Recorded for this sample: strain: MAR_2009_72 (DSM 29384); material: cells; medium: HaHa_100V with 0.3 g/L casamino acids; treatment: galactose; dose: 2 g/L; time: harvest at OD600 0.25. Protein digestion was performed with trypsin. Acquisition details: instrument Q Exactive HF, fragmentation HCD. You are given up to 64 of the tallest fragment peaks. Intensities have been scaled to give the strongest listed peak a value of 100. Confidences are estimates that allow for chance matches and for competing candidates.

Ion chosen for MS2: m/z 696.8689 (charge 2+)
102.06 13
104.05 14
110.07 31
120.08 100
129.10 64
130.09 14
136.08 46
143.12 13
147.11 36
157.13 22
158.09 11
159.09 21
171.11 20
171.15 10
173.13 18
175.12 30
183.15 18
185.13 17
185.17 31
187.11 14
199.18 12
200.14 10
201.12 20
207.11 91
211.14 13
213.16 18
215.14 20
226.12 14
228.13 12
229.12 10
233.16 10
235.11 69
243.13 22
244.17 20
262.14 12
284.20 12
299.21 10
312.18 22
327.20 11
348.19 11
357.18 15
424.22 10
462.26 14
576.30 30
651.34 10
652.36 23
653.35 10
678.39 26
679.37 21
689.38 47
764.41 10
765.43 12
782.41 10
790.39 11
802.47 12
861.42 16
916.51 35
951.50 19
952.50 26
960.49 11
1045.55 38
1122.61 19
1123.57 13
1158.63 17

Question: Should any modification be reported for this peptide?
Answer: No modification to report.

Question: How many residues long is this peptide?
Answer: 12 amino acid residues.

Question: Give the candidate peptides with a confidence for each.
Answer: SFIENILNSLDK
Assignment confidence: 0.90

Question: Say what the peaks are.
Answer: imm(F) (120.08), a(2) (207.11), b(2) (235.11), y(1)-H2O (129.10), y(6) (689.38), y(9) (1045.55), y(1) (147.11), y(8) (916.51), y(5) (576.30), y(10) (1158.63), int IEN (357.18), y(1)-NH3 (130.09), y(4) (462.26), imm(E) (102.06), y(7) (802.47), y(2) (262.14), b(3) (348.19), y(11)++ (653.35)

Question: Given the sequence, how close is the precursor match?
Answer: Since the calculated m/z is 696.8721, the error works out to -4.6 ppm.

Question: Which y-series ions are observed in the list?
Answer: y1, y2, y4, y5, y6, y7, y8, y9, y10 and y11.